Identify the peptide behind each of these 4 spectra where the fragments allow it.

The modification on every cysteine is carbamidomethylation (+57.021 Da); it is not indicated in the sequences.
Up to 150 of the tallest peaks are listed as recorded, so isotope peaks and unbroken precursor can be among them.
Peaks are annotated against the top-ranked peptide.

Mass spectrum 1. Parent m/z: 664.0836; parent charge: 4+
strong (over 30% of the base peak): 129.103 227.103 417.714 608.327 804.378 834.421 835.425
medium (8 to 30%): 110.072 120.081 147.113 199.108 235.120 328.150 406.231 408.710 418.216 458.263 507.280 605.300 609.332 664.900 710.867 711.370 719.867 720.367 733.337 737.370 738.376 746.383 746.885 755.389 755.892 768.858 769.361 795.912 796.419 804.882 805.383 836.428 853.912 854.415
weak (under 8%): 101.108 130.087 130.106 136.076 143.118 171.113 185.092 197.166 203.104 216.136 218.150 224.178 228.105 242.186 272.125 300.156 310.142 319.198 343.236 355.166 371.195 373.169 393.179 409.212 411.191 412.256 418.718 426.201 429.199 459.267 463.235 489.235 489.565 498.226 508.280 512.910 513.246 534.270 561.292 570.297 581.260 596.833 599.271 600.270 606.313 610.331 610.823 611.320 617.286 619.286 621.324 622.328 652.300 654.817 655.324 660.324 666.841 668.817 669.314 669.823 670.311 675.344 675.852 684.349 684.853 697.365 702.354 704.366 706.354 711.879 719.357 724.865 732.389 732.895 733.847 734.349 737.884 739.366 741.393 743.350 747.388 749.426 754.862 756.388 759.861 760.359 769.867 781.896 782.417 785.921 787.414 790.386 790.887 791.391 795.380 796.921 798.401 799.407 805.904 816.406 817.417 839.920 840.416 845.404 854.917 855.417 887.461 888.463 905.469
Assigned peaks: 147.11 y1 +K, 218.15 y2 +A, 319.20 y3 +T, 406.23 y4 +S, 507.28 y5 +T, 608.33 y6 +T, 737.37 y7 +E, 834.42 y8 +P, 417.71 y8 2+, 242.19 b2 +KL, 343.24 b3 +T, 458.26 b4 +D, 621.32 b5 +Y, 749.43 b6 +K, 619.29 b10 2+, 668.82 b11 2+ +V, 733.34 b12 2+ +E, 489.24 b12 3+, 768.86 b13 2+ +A, 512.91 b13 3+, 804.38 b14 2+ +A, 853.91 b15 2+ +V, 129.10 y1-H2O, 130.09 y1-NH3, 719.36 y7-H2O, 816.41 y8-H2O, 408.71 y8-H2O 2+, 224.18 b2-H2O, 732.39 b6-NH3, 905.47 b8-H3PO4, 570.30 b10-H3PO4 2+, 684.35 b12-H3PO4 2+, 719.87 b13-H3PO4 2+, 759.86 b13-H2O 2+, 755.39 b14-H3PO4 2+, 795.38 b14-H2O 2+, 845.40 b15-NH3 2+, 101.11 a1, 143.12 int. AV-CO, 171.11 int. AV, 185.09 int. TT-H2O, 199.11 int. PE-CO, 203.10 int. TT, 216.14 int. KS, 227.10 int. PE, 235.12 int. PH, 272.13 int. EAA, 300.16 int. VEA, 310.14 int. PET-H2O, 328.15 int. PET, 371.20 int. VEAA, 429.20 int. PETT, 463.24 int. PHVE, 534.27 int. PHVEA, 605.30 int. PHVEAA, 617.29 int. PETTST, 110.07 H immonium, 136.08 Y immonium, 130.11 y1-H2O iso1, 228.11 int. PE iso1, 409.21 y8-H2O 2+ iso1, 418.22 y8 2+ iso1, 418.72 y8 2+ iso2, 459.27 b4 iso1, 489.57 b12 3+ iso1, 508.28 y5 iso1, 513.25 b13 3+ iso1, 606.31 int. PHVEAA iso1, 609.33 y6 iso1, 610.33 y6 iso2, 622.33 b5 iso1, 669.31 b11 2+ iso1, 669.82 b11 2+ iso2, 720.37 b13-H3PO4 2+ iso1, 733.85 b12 2+ iso1, 734.35 b12 2+ iso2, 738.38 y7 iso1, 755.89 b14-H3PO4 2+ iso1, 756.39 b14-H3PO4 2+ iso2, 760.36 b13-H2O 2+ iso1, 769.36 b13 2+ iso1, 769.87 b13 2+ iso2, 804.88 b14 2+ iso1, 805.38 b14 2+ iso2, 817.42 y8-H2O iso1, 835.43 y8 iso1, 836.43 y8 iso2, 854.42 b15 2+ iso1, 854.92 b15 2+ iso2, 855.42 b15 2+ iso3
Assignment: KLTDYKSS[Phospho]PHVEAAVIPETTSTAK
Certainty: 0.70
Other possibilities: KLTDYKS[Phospho]SPHVEAAVIPETTSTAK [0.30]

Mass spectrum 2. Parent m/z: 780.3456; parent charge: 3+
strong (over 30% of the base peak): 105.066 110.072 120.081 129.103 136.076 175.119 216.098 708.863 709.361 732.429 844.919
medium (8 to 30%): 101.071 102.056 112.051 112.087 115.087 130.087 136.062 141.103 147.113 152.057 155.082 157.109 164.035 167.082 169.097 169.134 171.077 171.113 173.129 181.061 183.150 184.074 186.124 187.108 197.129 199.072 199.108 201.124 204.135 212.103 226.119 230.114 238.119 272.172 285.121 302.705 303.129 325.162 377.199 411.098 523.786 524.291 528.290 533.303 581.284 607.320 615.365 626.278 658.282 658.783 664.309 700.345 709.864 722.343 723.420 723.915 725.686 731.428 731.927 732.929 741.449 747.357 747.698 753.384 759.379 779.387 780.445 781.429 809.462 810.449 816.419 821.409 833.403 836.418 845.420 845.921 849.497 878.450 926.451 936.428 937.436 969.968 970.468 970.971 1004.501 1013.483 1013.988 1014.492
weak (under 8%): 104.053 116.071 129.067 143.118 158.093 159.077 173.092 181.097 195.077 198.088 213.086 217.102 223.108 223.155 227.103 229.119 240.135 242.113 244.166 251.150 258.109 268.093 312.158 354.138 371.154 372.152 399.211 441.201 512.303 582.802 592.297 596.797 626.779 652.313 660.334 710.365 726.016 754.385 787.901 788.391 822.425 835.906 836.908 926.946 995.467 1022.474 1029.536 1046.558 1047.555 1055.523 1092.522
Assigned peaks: 175.12 y1 +R, 272.17 y2 +P, 809.46 y6, 216.10 b2 +SQ, 303.13 b3 +S, 157.11 y1-H2O, 158.09 y1-NH3, 1046.56 y9-H3PO4, 523.79 y9-H3PO4 2+, 660.33 y12-H3PO4 2+, 708.86 y13-H3PO4 2+, 759.38 y14-H3PO4 2+, 787.90 y15-H3PO4 2+, 816.42 y16-H3PO4 2+, 844.92 y17-H3PO4 2+, 926.45 y18-H3PO4 2+, 969.97 y19-H3PO4 2+, 1013.48 y20-H3PO4 2+, 198.09 b2-H2O, 199.07 b2-NH3, 285.12 b3-H2O, 372.15 b4-H2O, 242.11 int. PGS, 371.15 int. PGSE, 101.07 Q immonium, 102.06 E immonium, 110.07 H immonium, 112.09 R-NH3 immonium, 120.08 F immonium, 136.08 Y immonium, 217.10 b2 iso1, 524.29 y9-H3PO4 2+ iso1, 709.36 y13-H3PO4 2+ iso1, 709.86 y13-H3PO4 2+ iso2, 710.37 y13-H3PO4 2+ iso3, 788.39 y15-H3PO4 2+ iso1, 845.42 y17-H3PO4 2+ iso1, 845.92 y17-H3PO4 2+ iso2, 926.95 y18-H3PO4 2+ iso1, 970.47 y19-H3PO4 2+ iso1, 970.97 y19-H3PO4 2+ iso2, 1013.99 y20-H3PO4 2+ iso1, 1014.49 y20-H3PO4 2+ iso2, 1047.56 y9-H3PO4 iso1
Assignment: SQSSYGGGTPGSEPAS[Phospho]PHFRPR
Certainty: 0.98

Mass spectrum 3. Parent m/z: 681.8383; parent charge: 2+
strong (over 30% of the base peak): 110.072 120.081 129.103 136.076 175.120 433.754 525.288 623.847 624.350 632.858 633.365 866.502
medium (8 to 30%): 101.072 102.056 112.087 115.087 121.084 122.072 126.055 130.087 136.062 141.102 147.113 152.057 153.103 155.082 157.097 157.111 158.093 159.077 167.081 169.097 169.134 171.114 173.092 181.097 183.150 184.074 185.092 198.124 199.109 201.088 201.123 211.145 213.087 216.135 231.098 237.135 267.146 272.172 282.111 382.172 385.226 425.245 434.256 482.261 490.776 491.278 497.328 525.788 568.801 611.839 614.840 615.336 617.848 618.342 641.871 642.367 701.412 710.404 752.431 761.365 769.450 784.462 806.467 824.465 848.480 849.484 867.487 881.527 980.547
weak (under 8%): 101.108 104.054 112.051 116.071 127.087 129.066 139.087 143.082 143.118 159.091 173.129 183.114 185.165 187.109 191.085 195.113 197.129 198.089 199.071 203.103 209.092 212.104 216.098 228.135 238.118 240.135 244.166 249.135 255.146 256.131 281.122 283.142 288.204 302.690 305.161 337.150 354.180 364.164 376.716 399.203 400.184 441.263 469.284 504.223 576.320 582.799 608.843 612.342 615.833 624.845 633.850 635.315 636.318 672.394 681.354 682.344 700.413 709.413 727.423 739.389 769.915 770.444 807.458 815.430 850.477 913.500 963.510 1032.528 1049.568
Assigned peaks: 175.12 y1 +R, 272.17 y2 +P, 672.39 y5 +PFR, 769.45 y6 +P, 385.23 y6 2+, 866.50 y7 +P, 433.75 y7 2+, 980.55 y8 +N, 490.78 y8 2+, 216.14 b2 +KS, 157.11 y1-H2O, 158.09 y1-NH3, 255.15 y2-NH3, 752.43 y6-NH3, 376.72 y6-NH3 2+, 849.48 y7-NH3, 425.25 y7-NH3 2+, 963.51 y8-NH3, 482.26 y8-NH3 2+, 1049.57 y9-H3PO4, 525.29 y9-H3PO4 2+, 568.80 y10-H3PO4 2+, 198.12 b2-H2O, 199.11 b2-NH3, 399.20 b4-H3PO4, 101.11 a1, 632.86 precursor-H3PO4 2+, 112.09 R-NH3 immonium, 120.08 F immonium, 121.08 F immonium iso1, 434.26 y7 2+ iso1, 491.28 y8 2+ iso1, 525.79 y9-H3PO4 2+ iso1, 633.37 precursor-H3PO4 2+ iso1, 770.44 y6 iso1, 850.48 y7-NH3 iso1
Assignment: KSS[Phospho]NPPPFRPR
Certainty: 0.98

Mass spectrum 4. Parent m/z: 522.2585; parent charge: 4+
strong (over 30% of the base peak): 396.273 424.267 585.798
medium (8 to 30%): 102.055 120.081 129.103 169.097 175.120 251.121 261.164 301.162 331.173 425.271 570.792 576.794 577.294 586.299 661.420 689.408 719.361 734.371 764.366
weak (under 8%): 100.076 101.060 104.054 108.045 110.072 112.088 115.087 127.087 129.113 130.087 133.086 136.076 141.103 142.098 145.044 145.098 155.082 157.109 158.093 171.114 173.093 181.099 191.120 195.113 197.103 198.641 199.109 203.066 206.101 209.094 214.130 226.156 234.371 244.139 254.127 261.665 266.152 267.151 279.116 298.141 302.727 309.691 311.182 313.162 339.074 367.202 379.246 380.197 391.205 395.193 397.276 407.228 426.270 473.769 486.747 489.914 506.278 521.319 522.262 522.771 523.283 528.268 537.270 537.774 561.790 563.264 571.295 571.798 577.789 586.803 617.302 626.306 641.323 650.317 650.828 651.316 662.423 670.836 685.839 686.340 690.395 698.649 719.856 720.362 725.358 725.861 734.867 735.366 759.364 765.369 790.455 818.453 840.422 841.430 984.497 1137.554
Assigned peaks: 175.12 y1 +R, 214.13 b2 +RG, 311.18 b3 +P, 424.27 b4 +L, 261.16 b5 2+ +P, 309.69 b6 2+ +P, 689.41 b7 +A, 818.45 b8 +E, 157.11 y1-H2O, 158.09 y1-NH3, 244.14 y2-H3PO4, 331.17 y3-H3PO4, 486.75 y8-H3PO4 2+, 537.27 y9-H3PO4 2+, 585.80 y10-H3PO4 2+, 650.32 y11-H3PO4 2+, 685.84 y12-H3PO4 2+, 734.37 y13-H3PO4 2+, 197.10 b2-NH3, 129.11 a1, 396.27 a4, 661.42 a7, 790.46 a8, 522.26 precursor 4+, 127.09 int. GP-CO, 141.10 int. PA-CO, 155.08 int. GP, 169.10 int. PA, 171.11 int. PT-CO, 181.10 int. PT-H2O, 195.11 int. PP, 199.11 int. PT, 203.07 int. DS, 266.15 int. PPA, 298.14 int. PAE, 395.19 int. PPAE, 102.06 E immonium, 112.09 R-NH3 immonium, 261.67 b5 2+ iso1, 397.28 a4 iso1, 425.27 b4 iso1, 426.27 b4 iso2, 537.77 y9-H3PO4 2+ iso1, 586.30 y10-H3PO4 2+ iso1, 586.80 y10-H3PO4 2+ iso2, 650.83 y11-H3PO4 2+ iso1, 662.42 a7 iso1, 686.34 y12-H3PO4 2+ iso1, 734.87 y13-H3PO4 2+ iso1, 735.37 y13-H3PO4 2+ iso2
Assignment: RGPLPPAEPTEQIRDSS[Phospho]R
Certainty: 0.80
Other possibilities: RGPLPPAEPTEQIRDS[Phospho]SR [0.15]

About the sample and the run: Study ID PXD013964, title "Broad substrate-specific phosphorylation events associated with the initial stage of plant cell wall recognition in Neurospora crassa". Sample: Neurospora crassa. Mass spectrometer: Q Exactive.